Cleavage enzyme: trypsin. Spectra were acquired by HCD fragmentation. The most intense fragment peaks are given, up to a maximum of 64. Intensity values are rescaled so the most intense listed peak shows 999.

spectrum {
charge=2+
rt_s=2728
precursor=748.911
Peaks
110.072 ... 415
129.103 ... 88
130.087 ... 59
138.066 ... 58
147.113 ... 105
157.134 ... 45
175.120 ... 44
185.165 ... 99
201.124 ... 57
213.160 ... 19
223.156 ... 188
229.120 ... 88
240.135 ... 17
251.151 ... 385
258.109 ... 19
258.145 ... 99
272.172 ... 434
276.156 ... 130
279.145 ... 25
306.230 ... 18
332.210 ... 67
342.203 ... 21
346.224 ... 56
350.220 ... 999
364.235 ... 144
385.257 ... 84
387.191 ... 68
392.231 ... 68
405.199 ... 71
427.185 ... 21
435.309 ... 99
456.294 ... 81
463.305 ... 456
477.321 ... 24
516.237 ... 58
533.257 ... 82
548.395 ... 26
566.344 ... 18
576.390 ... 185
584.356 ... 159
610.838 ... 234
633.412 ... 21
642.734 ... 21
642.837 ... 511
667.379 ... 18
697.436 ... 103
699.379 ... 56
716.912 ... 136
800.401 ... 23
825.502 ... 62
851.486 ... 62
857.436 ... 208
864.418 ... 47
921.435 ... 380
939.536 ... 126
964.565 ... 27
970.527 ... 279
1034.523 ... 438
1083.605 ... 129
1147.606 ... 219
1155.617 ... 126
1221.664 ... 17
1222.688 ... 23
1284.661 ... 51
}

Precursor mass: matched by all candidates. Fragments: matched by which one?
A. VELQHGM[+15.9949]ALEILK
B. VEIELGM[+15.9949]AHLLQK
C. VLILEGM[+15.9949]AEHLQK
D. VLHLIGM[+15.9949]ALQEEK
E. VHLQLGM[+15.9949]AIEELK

D
Matched ions (b and y): 5 for A, 5 for B, 5 for C, 19 for D and 4 for E.

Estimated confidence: 99%
Assignments: 350.220 b3; 642.837 y11^2; 463.305 b4; 1034.523 y9; 110.072 imm. H; 251.151 LH internal; 921.435 y8; 970.527 y9-CH4SO; 610.838 y11-CH4SO^2; 1147.606 y10; 857.436 y8-CH4SO; 223.156 LH-CO internal; 576.390 b5; 364.235 LHL internal; 716.912 p-CH4SO^2; 276.156 y2; 1083.605 y10-CH4SO; 147.113 y1; 258.145 y2-H2O; 435.309 a4; 185.165 a2; 129.103 y1-H2O; 533.257 y4; 405.199 y3; 387.191 y3-H2O; 332.210 b3-H2O; 851.486 b8; 130.087 y1-NH3; 516.237 y4-NH3; 699.379 y12^2; 1284.661 y11; 864.418 y7; 964.565 b9; 548.395 a5; 477.321 LHLI internal; 633.412 b6; 258.109 QE internal; 213.160 b2; 667.379 y12-CH4SO^2; 1221.664 b11